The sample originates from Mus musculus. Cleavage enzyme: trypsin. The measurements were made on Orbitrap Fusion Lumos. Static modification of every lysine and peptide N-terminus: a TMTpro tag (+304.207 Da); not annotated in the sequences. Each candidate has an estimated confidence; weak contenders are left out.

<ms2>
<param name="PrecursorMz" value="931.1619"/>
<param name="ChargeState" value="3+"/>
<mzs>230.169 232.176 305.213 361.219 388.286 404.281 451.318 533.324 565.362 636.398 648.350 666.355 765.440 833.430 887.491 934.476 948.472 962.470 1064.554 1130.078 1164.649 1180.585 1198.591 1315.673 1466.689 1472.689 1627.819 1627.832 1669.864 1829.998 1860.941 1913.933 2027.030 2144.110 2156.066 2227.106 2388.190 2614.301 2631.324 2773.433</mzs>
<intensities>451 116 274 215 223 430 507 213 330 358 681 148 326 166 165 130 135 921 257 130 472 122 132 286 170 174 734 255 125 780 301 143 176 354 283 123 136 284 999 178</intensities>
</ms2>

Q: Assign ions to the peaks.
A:
* 451.318 = y1 +K
* 565.362 = y2 +N
* 636.398 = y3 +A
* 765.440 = y4 +E
* 1164.649 = y9
* 1829.998 = y15
* 2144.110 = y18 +QGE
* 1130.078 = y19^2 +D
* 2388.190 = y20 +E
* 404.281 = b1 +V
* 533.324 = b2 +E
* 648.350 = b3 +D
* 833.430 = b5 +QG
* 962.470 = b6 +E
* 1627.819 = b12
* 1913.933 = b16
* 2027.030 = b17 +I
* 2156.066 = b18 +E
* 2227.106 = b19 +A
* 1198.591 = b8-NH3
* 948.472 = b16-H2O^2
* 934.476 = a6
* 666.355 = int(PRPSLD)
* 305.213 = cleaved tag

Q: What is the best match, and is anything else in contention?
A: VEDQGEPRPSLDAGSAIEANK (0.99)

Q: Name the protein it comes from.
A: Isoform 2 of Sarcalumenin (Srl, Q7TQ48-1), residues 308 to 328.

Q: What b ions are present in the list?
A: b1, b2, b3, b5, b6, b12, b16, b17, b18 and b19.